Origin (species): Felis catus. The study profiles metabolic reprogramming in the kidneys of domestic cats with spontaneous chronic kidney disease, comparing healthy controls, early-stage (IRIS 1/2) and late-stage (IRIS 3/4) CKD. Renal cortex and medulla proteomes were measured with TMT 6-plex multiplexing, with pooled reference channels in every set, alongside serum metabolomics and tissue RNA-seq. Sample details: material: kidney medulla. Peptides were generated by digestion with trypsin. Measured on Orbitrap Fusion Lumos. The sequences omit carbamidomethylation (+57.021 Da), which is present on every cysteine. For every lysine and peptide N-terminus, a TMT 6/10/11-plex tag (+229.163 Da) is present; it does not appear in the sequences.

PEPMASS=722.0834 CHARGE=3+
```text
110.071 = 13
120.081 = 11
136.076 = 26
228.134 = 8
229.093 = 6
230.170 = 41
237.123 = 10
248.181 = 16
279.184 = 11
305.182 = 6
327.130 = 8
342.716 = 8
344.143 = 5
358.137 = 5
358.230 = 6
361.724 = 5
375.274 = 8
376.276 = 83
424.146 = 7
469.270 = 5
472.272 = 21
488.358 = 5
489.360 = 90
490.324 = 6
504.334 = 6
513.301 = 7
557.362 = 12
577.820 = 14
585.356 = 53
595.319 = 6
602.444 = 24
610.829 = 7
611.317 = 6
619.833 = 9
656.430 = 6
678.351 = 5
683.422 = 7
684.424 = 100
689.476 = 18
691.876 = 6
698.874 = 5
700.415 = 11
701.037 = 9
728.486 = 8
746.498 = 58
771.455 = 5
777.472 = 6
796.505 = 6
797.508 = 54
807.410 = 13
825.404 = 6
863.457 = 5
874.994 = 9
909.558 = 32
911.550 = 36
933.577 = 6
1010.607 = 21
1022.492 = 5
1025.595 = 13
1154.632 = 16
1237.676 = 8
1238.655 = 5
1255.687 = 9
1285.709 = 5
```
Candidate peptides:
- QNIVLNNETYGSLIK: secure, 99%
Mods: only the fixed ones
Monoisotopic mass: 2163.2305 Da
Precursor error: -1.0 ppm
Share of listed intensity explained: 73%
Source protein: PROP1-like PPR domain-containing protein (LRPPRC, A0ABI7XU63)
Location: 1071-1085
Taxon: Felis catus
Observed mass: 2163.228 Da
Ion assignments: b4 = 684.424, y2 = 489.360, y1 = 376.276, y5 = 746.498, b5 = 797.508, b3 = 585.356, whole tag = 230.170, b6 = 911.550, y6 = 909.558, Imm-Y = 136.076, y3 = 602.444, y7 = 1010.607, b2 = 472.272, y4 = 689.476, b8 = 1154.632, b7 = 1025.595, a3 = 557.362, b9 = 1255.687, int(NI) = 228.134, b9-H2O = 1237.676, y5-H2O = 728.486, b1 = 358.230, a4 = 656.430, int(NN) = 229.093, b9-NH3 = 1238.655, int(NNE) = 358.137